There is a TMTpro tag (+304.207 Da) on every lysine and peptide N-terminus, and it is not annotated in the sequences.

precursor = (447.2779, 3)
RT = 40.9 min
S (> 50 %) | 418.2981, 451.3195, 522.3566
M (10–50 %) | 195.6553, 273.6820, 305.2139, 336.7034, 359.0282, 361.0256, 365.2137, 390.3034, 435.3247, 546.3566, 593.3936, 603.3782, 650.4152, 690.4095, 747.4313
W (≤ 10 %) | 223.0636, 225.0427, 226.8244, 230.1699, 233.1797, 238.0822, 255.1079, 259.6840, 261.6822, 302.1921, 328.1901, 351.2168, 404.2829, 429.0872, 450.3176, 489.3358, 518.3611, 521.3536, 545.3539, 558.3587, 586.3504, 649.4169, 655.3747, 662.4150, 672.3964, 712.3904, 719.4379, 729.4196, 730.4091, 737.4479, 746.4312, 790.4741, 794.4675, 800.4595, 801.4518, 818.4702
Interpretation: IQGSGAAK (confidence 0.99)
PTMs: only the fixed ones; Molecular formula: C46[13C]14H104N12[15N]4O17; Calculated monoisotopic mass: 1338.8116 Da; Precursor error: +0.2 ppm; Share of listed intensity explained: 66%; Source protein: Large ribosomal subunit protein bL19 (rplS, Q6ML99); Observed mass: 1338.812 Da; Order taken from the database: none
Labelled peaks:
ion	m/z
y1+	451.3195
y2+	522.3566
y2++	261.6822
y3+	593.3936
y4+	650.4152
y5+	737.4479
y6+	794.4675
b1+	418.2981
b2+	546.3566
b3+	603.3782
b4+	690.4095
b5+	747.4313
b6+	818.4702
y5-H2O+	719.4379
b3-NH3+	586.3504
b4-H2O+	672.3964
b5-H2O+	729.4196
b5-NH3+	730.4091
b6-H2O+	800.4595
a1+	390.3034
a2+	518.3611
a4+	662.4150
a6+	790.4741
whole tag	305.2139

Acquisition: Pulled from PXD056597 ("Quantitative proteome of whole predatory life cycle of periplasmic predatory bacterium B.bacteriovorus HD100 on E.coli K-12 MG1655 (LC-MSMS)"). The sample was prepared from Bdellovibrio bacteriovorus HD100. Sample details: strain: HD100 and K-12 MG1655; material: cell pellet; genotype: wild type; medium: Ca/HEPES buffer. Digestion enzyme: trypsin. Acquisition was done on Orbitrap Fusion Lumos.